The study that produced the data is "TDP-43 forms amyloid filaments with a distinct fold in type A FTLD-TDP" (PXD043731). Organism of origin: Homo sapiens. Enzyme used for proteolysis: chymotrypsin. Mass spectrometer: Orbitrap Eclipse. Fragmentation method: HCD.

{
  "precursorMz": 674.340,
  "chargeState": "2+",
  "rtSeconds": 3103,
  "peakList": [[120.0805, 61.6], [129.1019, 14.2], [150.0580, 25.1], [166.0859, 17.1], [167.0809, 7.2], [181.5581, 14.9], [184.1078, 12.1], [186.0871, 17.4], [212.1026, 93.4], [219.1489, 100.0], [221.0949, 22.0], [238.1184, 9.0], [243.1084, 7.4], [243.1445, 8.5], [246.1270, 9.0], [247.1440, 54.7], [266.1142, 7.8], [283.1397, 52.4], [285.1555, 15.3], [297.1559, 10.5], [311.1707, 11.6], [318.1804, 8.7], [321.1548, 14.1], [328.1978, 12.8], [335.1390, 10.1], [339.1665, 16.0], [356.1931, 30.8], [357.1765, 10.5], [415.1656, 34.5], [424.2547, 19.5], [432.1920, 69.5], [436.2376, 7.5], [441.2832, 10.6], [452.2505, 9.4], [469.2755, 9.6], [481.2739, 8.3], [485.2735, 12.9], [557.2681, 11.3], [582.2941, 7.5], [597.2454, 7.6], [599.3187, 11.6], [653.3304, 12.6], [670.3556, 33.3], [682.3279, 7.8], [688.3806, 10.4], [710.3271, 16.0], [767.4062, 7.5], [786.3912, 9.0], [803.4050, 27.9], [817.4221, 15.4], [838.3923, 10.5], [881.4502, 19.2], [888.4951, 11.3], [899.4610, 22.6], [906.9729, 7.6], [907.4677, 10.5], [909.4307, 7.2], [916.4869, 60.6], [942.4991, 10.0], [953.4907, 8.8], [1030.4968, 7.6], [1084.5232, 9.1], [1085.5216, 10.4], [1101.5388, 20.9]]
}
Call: VFANKQDLPNAM
Certainty: confident
Could also be: none in contention
Modifications: none | Elemental formula: C59H94N16O18S | Monoisotopic mass: 1346.6653 Da | Intensity explained: 60% | Bonds covered: 8 of 11 | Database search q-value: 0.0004 | Specificity: one end was not made by the enzyme
Annotated peaks:
120.08  F immonium
150.06  y(1)
184.11  internal PN-CO
186.09  internal AN
212.10  internal PN
219.15  a(2)
221.09  y(2)
243.14  internal NK
247.14  b(2)
283.14  internal PNA
318.18  b(3)
335.14  y(3)
357.18  internal QDL
415.17  y(4)-NH3
432.19  y(4)
485.27  internal KQDL
688.38  b(6)
803.41  b(7)
888.50  a(8)
899.46  b(8)-NH3
916.49  b(8)
1030.50  y(9)
1101.54  y(10)